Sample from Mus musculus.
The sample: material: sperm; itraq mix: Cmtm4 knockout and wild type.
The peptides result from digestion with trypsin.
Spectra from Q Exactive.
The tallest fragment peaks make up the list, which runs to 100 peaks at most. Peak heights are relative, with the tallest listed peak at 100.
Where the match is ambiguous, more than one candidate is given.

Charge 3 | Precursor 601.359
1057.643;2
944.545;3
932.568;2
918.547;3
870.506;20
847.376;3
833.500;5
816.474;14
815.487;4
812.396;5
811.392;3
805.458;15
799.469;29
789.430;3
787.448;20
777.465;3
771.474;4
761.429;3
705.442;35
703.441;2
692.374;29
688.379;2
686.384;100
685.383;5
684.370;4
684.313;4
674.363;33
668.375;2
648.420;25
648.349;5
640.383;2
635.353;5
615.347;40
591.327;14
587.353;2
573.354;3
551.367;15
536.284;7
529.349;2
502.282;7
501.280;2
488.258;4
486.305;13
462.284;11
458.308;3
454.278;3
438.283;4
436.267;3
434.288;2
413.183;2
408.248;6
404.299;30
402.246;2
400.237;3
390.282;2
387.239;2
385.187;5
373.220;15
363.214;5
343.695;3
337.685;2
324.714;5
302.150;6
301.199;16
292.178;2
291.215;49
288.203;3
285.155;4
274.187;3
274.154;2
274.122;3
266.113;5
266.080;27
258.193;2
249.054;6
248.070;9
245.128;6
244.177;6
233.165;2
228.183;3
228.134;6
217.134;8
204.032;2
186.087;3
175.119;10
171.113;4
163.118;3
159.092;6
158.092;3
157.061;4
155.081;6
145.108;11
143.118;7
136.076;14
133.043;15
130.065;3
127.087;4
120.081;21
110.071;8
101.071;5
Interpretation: [+144.1021]-VEIEAIAVQGPFIK[+144.1021] (99%)
Explained intensity: 56% | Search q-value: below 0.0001 | Species: Mus musculus | Order not shown by the fragments: none
Annotated peaks: 291.215 [y1], 404.299 [y2], 551.367 [y3], 648.420 [y4], 324.714 [y4++], 705.442 [y5], 833.500 [y6], 932.568 [y7], 244.177 [b1], 373.220 [b2], 486.305 [b3], 615.347 [b4], 686.384 [b5], 799.469 [b6], 870.506 [b7], 274.187 [y1-NH3], 816.474 [y6-NH3], 668.375 [b5-H2O], 458.308 [a3], 587.353 [a4], 771.474 [a6], 127.087 [internal GP-CO], 143.118 [internal AV-CO], 155.081 [internal GP], 158.092 [internal QG-CO], 171.113 [internal AV], 186.087 [internal QG], 217.134 [internal PF-CO], 228.134 [internal VQ], 245.128 [internal PF], 285.155 [internal VQG], 302.150 [internal GPF], 101.071 [imm. Q], 120.081 [imm. F], 145.108 [intact tag]